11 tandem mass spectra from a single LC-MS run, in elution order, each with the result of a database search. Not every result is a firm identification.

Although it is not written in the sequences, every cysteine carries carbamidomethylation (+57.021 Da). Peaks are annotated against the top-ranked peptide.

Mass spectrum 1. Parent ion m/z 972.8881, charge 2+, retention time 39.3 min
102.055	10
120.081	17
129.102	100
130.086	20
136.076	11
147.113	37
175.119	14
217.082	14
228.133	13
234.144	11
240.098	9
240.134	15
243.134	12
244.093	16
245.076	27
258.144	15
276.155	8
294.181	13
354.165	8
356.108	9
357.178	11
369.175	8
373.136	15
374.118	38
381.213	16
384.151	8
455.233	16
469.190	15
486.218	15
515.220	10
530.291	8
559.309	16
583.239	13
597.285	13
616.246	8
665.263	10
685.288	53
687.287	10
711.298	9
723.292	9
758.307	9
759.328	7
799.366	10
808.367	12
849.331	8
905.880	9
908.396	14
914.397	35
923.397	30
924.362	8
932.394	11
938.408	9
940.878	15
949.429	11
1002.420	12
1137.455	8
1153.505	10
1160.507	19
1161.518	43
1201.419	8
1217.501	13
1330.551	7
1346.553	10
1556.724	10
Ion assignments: 147.113 = y1; 276.155 = y2; 723.292 = y5; 1201.419 = y9; 665.263 = y10++; 245.076 = b2; 374.118 = b3; 616.246 = b5; 129.102 = y1-H2O; 130.086 = y1-NH3; 258.144 = y2-H2O; 356.108 = b3-H2O; 469.190 = b4-H2O; 217.082 = a2; 940.878 = prec-CH4SO++; 102.055 = imm E
Best match: DEELEKDTM[Oxidation]DNW[Dioxidation]DEK
Estimated probability: 85%
Close rivals: n/a
Precursor error: +2.0 ppm | Explained intensity: 34% | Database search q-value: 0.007 | Source protein: Zinc finger CCCH domain-containing protein 15 (ZC3H15, Q8WU90) | Protein positions: 142-156

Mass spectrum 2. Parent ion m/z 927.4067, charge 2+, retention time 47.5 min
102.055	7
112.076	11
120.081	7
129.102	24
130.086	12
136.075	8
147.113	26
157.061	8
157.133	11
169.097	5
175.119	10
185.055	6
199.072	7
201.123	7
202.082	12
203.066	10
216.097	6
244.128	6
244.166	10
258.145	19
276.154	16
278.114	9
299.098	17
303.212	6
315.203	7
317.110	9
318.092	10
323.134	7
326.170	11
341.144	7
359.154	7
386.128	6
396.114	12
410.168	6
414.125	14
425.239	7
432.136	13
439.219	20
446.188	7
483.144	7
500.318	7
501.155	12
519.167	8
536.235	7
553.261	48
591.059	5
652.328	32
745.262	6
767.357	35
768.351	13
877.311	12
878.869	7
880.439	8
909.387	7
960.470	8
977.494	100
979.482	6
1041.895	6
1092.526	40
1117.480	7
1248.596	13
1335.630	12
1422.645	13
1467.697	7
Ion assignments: 147.113 = y1; 276.154 = y2; 439.219 = y3; 553.261 = y4; 652.328 = y5; 767.357 = y6; 880.439 = y7; 977.494 = y8; 1092.526 = y9; 1335.630 = y11; 202.082 = b3; 317.110 = b4; 432.136 = b5; 519.167 = b6; 877.311 = b9; 129.102 = y1-H2O; 130.086 = y1-NH3; 258.145 = y2-H2O; 536.235 = y4-NH3; 960.470 = y8-NH3; 299.098 = b4-H2O; 414.125 = b5-H2O; 501.155 = b6-H2O; 745.262 = b8-NH3; 185.055 = SD-H2O internal; 203.066 = SD internal; 244.128 = SK[Formyl] internal; 278.114 = NY internal; 318.092 = SDD internal; 326.170 = DPI internal; 341.144 = SK[Formyl]D-H2O internal; 359.154 = SK[Formyl]D internal; 425.239 = PIDV internal; 446.188 = DSSK[Formyl] internal; 102.055 = imm E; 136.075 = imm Y
Best match: GGSDDSSK[Formyl]DPIDVNYEK
Estimated probability: 90%
Close rivals: n/a
Precursor error: +1.4 ppm | Explained intensity: 73% | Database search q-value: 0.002 | Source protein: Poly [ADP-ribose] polymerase 1 (PARP1, P09874) | Protein positions: 780-796

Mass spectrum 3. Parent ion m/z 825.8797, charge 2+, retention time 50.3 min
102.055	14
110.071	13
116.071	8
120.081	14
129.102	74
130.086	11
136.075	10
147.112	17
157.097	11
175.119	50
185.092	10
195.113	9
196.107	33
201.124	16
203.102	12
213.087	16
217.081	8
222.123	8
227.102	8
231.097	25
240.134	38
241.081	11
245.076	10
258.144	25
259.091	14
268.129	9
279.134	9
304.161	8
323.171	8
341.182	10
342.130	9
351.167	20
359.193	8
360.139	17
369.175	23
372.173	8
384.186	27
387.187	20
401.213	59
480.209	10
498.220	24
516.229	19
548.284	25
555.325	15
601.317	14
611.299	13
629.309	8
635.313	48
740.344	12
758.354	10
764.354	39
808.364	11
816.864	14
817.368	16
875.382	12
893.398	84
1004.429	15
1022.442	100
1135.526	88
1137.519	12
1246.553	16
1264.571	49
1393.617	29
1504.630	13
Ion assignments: 175.119 = y1; 304.161 = y2; 401.213 = y3; 548.284 = y4; 635.313 = y5; 764.354 = y6; 893.398 = y7; 1022.442 = y8; 1135.526 = y9; 1264.571 = y10; 1393.617 = y11; 157.097 = b1; 258.144 = b2; 387.187 = b3; 516.229 = b4; 629.309 = b5; 758.354 = b6; 384.186 = y3-NH3; 875.382 = y7-H2O; 1004.429 = y8-H2O; 1246.553 = y10-H2O; 240.134 = b2-H2O; 369.175 = b3-H2O; 498.220 = b4-H2O; 611.299 = b5-H2O; 740.344 = b6-H2O; 129.102 = a1; 359.193 = a3; 601.317 = a5; 816.864 = prec-H2O++; 817.368 = prec-NH3++; 203.102 = TE-CO internal; 213.087 = TE-H2O internal; 217.081 = ES internal; 227.102 = PE internal; 231.097 = TE internal; 241.081 = EE-H2O internal; 259.091 = EE internal; 342.130 = TEE-H2O internal; 360.139 = TEE internal; 372.173 = EEL internal; 102.055 = imm E; 120.081 = imm F
Best match: [Formyl]-KTEELEEESFPER
Estimated probability: 85%
Close rivals: n/a
Precursor error: +1.7 ppm | Explained intensity: 81% | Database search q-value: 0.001 | Source protein: Thyroid hormone receptor-associated protein 3 (THRAP3, Q9Y2W1) | Protein positions: 486-498

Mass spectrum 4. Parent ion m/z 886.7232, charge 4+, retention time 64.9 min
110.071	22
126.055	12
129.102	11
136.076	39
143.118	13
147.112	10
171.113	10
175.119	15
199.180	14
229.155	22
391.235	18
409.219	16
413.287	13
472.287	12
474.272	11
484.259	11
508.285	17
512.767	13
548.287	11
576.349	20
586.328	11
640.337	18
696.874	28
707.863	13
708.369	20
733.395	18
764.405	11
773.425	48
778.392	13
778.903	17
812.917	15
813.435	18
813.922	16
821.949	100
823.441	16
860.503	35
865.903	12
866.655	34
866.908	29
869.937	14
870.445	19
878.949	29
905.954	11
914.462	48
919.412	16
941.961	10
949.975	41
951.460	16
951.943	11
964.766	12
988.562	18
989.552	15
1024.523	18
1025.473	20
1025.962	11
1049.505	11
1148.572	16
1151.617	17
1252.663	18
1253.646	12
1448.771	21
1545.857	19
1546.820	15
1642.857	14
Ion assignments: none
Best match: unassigned

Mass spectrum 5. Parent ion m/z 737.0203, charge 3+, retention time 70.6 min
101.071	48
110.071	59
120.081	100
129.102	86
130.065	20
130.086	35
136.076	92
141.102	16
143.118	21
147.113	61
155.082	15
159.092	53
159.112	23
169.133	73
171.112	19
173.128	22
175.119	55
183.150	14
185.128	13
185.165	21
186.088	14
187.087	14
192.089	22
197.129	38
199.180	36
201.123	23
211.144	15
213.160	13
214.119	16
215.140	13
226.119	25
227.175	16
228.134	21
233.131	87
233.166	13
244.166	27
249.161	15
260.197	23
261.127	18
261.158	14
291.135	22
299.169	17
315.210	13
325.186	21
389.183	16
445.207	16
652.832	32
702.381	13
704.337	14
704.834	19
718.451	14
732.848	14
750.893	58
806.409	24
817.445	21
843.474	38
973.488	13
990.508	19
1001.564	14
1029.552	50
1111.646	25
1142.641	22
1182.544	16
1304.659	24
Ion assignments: 175.119 = y1; 1304.659 = y12; 652.832 = y12++; 732.848 = y13++; 101.071 = a1
Best match: QLDSKGDCQKATDSDLSSPR as its M+1 isotope
Estimated probability: 25%
Close rivals: SSGGGDHWGEGPLPQGVSSRGGK, probability 5%
The fragments do not clearly separate these candidates.

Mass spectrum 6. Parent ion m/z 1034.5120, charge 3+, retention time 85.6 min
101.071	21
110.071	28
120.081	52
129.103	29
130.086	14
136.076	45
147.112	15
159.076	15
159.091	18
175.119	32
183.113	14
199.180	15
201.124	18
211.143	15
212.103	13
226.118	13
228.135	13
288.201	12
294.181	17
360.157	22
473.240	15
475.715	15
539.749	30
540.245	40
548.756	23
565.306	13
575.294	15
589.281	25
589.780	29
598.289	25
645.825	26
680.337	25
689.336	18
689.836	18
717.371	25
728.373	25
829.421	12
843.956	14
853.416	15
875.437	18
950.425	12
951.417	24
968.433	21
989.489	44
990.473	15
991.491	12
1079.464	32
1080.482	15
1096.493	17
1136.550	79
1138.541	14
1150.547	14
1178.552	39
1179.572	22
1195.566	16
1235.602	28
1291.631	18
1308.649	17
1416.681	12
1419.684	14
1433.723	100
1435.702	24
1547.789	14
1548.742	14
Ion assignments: 175.119 = y1; 288.201 = y2; 565.306 = y4; 728.373 = y5; 875.437 = y6; 989.489 = y7; 1136.550 = y8; 1235.602 = y9; 1433.723 = y11; 717.371 = y11++; 1547.789 = y12; 991.491 = y25+++; 226.118 = b2; 853.416 = b7; 968.433 = b8; 1096.493 = b9; 548.756 = b9++; 1195.566 = b10; 598.289 = b10++; 1308.649 = b11; 1416.681 = y11-NH3; 950.425 = b8-H2O; 951.417 = b8-NH3; 475.715 = b8-H2O++; 1079.464 = b9-NH3; 539.749 = b9-H2O++; 540.245 = b9-NH3++; 1178.552 = b10-NH3; 589.281 = b10-H2O++; 589.780 = b10-NH3++; 1291.631 = b11-NH3; 645.825 = b11-H2O++; 689.336 = b12-H2O++; 689.836 = b12-NH3++; 101.071 = a1; 159.076 = SA internal; 183.113 = LS-H2O internal; 201.124 = LS internal; 211.143 = PI internal; 212.103 = NP internal; 228.135 = QV internal; 120.081 = imm F; 136.076 = imm Y
Best match: QPIRENDDQVLSASNPTVFNFYNYLR as its M+1 isotope
Estimated probability: 85%
Close rivals: QPIRENDDQVLSASN[Deamidated]PTVFNFYNYLR, probability 10%
A deamidated peptide is hard to tell from a heavier isotope of the unmodified one.
Explained intensity: 75% | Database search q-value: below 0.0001 | Source protein: DmX-like protein 1 (DMXL1, Q9Y485) | Protein positions: 1793-1818

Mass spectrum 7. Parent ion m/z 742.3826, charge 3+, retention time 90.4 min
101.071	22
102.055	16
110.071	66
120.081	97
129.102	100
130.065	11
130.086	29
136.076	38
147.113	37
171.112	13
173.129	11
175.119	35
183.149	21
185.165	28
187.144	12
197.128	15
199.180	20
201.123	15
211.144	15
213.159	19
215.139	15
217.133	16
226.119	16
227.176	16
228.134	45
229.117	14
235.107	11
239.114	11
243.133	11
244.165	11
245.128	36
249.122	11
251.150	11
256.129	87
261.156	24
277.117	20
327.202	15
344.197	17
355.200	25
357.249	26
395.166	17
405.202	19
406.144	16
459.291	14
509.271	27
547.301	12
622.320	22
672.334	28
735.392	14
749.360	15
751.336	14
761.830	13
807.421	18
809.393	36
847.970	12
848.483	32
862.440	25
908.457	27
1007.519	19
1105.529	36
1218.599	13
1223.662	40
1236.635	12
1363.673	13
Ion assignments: 147.113 = y1; 261.156 = y2; 509.271 = y4; 672.334 = y5; 809.393 = y6; 405.202 = y6++; 908.457 = y7; 1007.519 = y8; 1363.673 = y11; 807.421 = y13++; 256.129 = b2; 355.200 = b3; 749.360 = b6; 862.440 = b7; 1105.529 = b9; 1218.599 = b10; 129.102 = y1-H2O; 130.086 = y1-NH3; 228.134 = a2; 327.202 = a3; 185.165 = LV-CO internal; 201.123 = VE-CO internal; 213.159 = LV internal; 229.117 = VE internal; 249.122 = TF internal; 251.150 = HI internal; 395.166 = EQH internal; 101.071 = imm Q; 102.055 = imm E; 110.071 = imm H; 120.081 = imm F; 136.076 = imm Y
Best match: [Formyl]-NLVEQHIQDIVVHYTFNK
Estimated probability: 75%
Close rivals: n/a

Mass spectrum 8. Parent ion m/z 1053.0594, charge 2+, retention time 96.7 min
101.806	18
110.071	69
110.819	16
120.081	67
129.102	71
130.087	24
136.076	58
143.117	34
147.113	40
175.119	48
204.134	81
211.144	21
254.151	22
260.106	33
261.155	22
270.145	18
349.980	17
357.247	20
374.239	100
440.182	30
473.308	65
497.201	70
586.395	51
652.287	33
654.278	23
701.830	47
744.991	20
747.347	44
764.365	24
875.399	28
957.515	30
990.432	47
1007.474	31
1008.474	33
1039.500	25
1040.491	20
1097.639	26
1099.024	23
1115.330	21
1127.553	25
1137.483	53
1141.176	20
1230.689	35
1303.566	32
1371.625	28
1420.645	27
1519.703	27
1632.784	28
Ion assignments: 147.113 = y1; 204.134 = y2; 374.239 = y4; 473.308 = y5; 586.395 = y6; 1230.689 = y12; 440.182 = b3; 497.201 = b4; 747.347 = b6; 875.399 = b7; 990.432 = b8; 1137.483 = b9; 1420.645 = b12; 1519.703 = b13; 1632.784 = b14; 129.102 = y1-H2O; 130.087 = y1-NH3; 1303.566 = b11-H2O; 652.287 = b11-H2O++; 701.830 = b12-H2O++; 110.071 = imm H; 120.081 = imm F; 136.076 = imm Y
Best match: [Formyl]-TFYGLHQDFPSVVLVGLGK
Estimated probability: 85%
Close rivals: n/a
Precursor error: +2.3 ppm | Explained intensity: 65% | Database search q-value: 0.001 | Source protein: Cytosol aminopeptidase (LAP3, P28838) | Protein positions: 85-103

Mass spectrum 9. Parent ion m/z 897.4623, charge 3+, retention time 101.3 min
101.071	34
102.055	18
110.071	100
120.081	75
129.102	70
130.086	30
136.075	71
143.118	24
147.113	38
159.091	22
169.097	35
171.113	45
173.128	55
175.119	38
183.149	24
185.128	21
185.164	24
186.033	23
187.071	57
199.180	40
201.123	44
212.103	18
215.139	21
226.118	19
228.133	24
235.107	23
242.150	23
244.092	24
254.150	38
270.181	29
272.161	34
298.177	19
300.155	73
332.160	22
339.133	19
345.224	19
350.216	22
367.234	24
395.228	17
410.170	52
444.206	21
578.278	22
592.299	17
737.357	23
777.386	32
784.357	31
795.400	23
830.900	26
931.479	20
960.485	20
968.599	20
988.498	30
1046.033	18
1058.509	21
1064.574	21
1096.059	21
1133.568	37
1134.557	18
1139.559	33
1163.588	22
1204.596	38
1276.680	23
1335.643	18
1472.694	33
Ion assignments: none
Best match: unknown

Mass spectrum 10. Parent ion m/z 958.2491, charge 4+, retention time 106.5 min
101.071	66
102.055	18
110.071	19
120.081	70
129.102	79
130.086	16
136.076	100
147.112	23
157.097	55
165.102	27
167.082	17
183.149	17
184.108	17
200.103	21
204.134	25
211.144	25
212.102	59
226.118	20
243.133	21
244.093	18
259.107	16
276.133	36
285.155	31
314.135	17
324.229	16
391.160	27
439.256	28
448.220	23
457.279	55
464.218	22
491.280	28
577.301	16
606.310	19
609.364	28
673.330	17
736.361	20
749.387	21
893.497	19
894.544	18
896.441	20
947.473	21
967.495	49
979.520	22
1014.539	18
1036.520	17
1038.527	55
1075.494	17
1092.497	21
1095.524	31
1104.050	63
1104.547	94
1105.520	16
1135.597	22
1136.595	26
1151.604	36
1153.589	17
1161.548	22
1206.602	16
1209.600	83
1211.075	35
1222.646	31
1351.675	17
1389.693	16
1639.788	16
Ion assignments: 147.112 = y1; 491.280 = y4; 606.310 = y5; 1092.497 = y9; 947.473 = y16++; 1104.050 = y19++; 736.361 = y19+++; 1209.600 = y21++; 157.097 = b2; 285.155 = b3; 893.497 = b9; 130.086 = y1-NH3; 1075.494 = y9-NH3; 1095.524 = y19-NH3++; 129.102 = a2; 314.135 = PSE internal; 324.229 = PLL internal; 439.256 = PLLD internal; 101.071 = imm Q; 102.055 = imm E; 136.076 = imm Y; 1104.547 = y19++ 13C
Best match: GVQPLLDAVLEYLPNPSEVQNYAILNKEDDSKEK as its M+1 isotope
Estimated probability: 90%
Close rivals: n/a
Explained intensity: 44% | Source protein: Elongation factor G, mitochondrial (GFM1, Q96RP9) | Protein positions: 305-338

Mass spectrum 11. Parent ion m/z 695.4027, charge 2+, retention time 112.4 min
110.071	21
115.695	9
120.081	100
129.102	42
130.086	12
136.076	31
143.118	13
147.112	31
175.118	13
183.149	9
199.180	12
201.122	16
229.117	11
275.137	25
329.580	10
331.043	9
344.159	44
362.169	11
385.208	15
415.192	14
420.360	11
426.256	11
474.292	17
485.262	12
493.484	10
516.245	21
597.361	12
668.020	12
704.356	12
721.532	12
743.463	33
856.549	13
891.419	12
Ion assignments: 147.112 = y1; 474.292 = y4; 743.463 = y7; 856.549 = y8; 275.137 = b2; 362.169 = b3; 704.356 = b7; 129.102 = y1-H2O; 130.086 = y1-NH3; 344.159 = b3-H2O; 415.192 = b4-H2O; 516.245 = b5-H2O; 201.122 = DI-CO internal; 229.117 = DI internal; 385.208 = GLVD internal; 120.081 = imm F
Best match: [Formyl]-VFSATLGLVDIVK
Estimated probability: 90%
Close rivals: n/a
Precursor error: -0.5 ppm | Explained intensity: 66% | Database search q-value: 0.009 | Source protein: Poly [ADP-ribose] polymerase 1 (PARP1, P09874) | Protein positions: 552-564

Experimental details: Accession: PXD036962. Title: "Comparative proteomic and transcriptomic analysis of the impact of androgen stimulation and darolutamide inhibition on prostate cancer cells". This sample is of Homo sapiens origin. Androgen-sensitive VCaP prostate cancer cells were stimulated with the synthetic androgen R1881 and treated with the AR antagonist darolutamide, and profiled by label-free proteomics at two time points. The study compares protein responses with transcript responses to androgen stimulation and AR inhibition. VCaP cells lysed in 5% SDS, trypsin digestion (S-trap), high-pH reverse phase fractionation into 6 fractions, 2 h nanoLC-MS/MS on Q Exactive Plus, label-free quantification with MaxQuant. Enzyme used for proteolysis: trypsin. The peptide ions were fragmented by HCD; the mass spectrometer was Q Exactive Plus.